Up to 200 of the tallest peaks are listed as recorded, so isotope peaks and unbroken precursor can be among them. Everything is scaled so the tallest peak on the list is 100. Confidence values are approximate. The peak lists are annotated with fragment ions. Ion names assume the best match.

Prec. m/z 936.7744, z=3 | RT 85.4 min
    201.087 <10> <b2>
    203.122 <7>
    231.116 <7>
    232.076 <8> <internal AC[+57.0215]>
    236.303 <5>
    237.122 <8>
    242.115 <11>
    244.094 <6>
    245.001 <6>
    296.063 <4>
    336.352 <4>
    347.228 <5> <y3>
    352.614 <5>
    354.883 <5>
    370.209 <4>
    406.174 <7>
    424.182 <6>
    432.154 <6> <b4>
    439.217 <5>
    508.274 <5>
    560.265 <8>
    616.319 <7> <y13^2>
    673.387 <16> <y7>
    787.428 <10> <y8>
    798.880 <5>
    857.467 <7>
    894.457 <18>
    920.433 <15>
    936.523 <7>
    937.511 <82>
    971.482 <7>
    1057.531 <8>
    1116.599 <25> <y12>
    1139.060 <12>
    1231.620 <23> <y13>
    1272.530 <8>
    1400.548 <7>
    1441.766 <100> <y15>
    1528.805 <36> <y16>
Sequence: EAAC[+57.0215]TYGNNDALSPIDGSGKNPAASSLK, 0.90
PTMs: carbamidomethylation on C4; Chemical formula: C116H186N34O45S; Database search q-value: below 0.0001; Protein match: Cordon-bleu WH2 repeat protein-like 1 (Cobll1, A0ABK0LX00); Protein positions: 746-773; Taxon: Rattus norvegicus; Measured neutral mass: 2807.301 Da; Stretches of unproven order: E1-A2, A3-C4, T5-L12, P14-I15, G17-K20, P22-S25, S26-K28

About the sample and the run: Derived from Rattus norvegicus. The study tests whether the 2-phenyloxazole compound PHOX15, which inhibits tau aggregation and the tau kinases GSK3β and Cdk5, changes protein levels and phosphorylation in neuronal cells. Neuronally differentiated rat PC12 cells were treated with PHOX15 or DMSO carrier and analysed by label-free proteomics and TiO2-enriched phosphoproteomics. The protease here was trypsin. Measured on Q Exactive.